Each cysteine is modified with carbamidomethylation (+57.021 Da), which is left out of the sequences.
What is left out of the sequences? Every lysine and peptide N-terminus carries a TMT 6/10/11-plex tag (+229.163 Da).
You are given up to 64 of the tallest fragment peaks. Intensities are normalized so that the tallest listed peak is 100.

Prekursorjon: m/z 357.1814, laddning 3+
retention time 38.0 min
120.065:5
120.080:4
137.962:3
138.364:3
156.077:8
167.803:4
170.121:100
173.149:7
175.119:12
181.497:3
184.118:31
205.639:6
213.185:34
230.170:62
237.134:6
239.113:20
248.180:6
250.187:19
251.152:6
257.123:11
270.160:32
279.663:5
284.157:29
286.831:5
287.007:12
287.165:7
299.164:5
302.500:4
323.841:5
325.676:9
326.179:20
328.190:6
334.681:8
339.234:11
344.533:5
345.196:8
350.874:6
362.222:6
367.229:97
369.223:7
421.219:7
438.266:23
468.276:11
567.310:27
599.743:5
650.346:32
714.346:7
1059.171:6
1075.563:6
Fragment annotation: y1 120.065, b1^2+ 184.118, intact tag 230.170, y2-18 239.113, y2 257.123, b3^2+ 284.157, a1 339.234, b1 367.229, b2 438.266, b3 567.310, b4-64 650.346, b4 714.346
Match: HAEM(ox)VHT
Match confidence: 0.99
Other possibilities: none found
Modified residues: oxidation on M4 | Mass error: -0.1 ppm | Share of listed intensity explained: 47% | Bonds covered: 6 of 6 | Organism: Homo sapiens

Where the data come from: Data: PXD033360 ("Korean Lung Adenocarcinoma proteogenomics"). Sample from Homo sapiens. Sample details: material: lung tissue; clinical group: never-smoker lung adenocarcinoma without EGFR or ALK alteration; extract: tryptic peptides, high-pH reversed-phase fraction, global proteome; fraction: 12. Digestion enzyme: trypsin. MS2 spectra: HCD, acquired on Q Exactive.